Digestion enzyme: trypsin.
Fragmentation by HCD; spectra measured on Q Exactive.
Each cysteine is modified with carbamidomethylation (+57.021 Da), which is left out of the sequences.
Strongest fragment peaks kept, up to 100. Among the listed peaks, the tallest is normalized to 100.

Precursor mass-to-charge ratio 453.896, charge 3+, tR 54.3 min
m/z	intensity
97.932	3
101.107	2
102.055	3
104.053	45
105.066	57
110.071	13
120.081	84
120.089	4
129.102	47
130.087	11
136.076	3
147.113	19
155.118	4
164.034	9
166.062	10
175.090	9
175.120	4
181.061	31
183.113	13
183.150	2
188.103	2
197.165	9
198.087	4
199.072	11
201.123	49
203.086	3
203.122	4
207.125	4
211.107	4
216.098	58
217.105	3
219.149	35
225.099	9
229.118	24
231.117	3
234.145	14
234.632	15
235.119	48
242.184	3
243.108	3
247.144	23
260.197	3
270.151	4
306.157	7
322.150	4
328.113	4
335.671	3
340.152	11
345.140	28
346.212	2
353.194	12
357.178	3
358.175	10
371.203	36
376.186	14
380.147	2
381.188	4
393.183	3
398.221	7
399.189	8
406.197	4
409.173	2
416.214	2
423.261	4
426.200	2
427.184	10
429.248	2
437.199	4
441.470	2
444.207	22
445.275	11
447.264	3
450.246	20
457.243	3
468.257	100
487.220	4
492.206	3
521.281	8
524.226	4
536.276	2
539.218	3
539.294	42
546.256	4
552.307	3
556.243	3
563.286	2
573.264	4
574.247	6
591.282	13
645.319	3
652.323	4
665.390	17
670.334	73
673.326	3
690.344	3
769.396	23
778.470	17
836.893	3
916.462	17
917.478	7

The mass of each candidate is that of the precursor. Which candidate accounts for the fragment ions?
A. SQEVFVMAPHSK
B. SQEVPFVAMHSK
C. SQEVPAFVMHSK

Answer A: SQEVFVMAPHSK. A count of matched b and y ions gives 16 for A, 7 for B and 7 for C.

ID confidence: 98%
Fragment ions:
immonium K: 101.107
immonium E: 102.055
immonium M: 104.053
immonium H: 110.071
immonium F: 120.081
y1-18: 129.102
y1-17: 130.087
y1: 147.113
int(MA-28): 175.090
a2: 188.103
b2-18: 198.087
b2-17: 199.072
int(EV-28): 201.123
int(MA): 203.086
int(VM-28): 203.122
int(PH-28): 207.125
int(EV-18): 211.107
b2: 216.098
int(VF-28): 219.149
int(HS): 225.099
int(EV): 229.118
int(VM): 231.117
y2: 234.145
y4^2+: 234.632
int(PH): 235.119
int(VF): 247.144
y5^2+: 270.151
int(APH): 306.157
int(PHS): 322.150
b3-17: 328.113
y6^2+: 335.671
b3: 345.140
int(VFV): 346.212
y3-18: 353.194
int(QEV): 357.178
int(EVF-18): 358.175
y3: 371.203
int(EVF): 376.186
a4: 416.214
b4-18: 426.200
b4-17: 427.184
int(MAPH): 437.199
b4: 444.207
y4-18: 450.246
y4: 468.257
y5-18: 521.281
y5: 539.294
a5: 563.286
b5-18: 573.264
b5-17: 574.247
b5: 591.282
y6-18: 652.323
y6: 670.334
b6: 690.344
y7: 769.396
y8: 916.462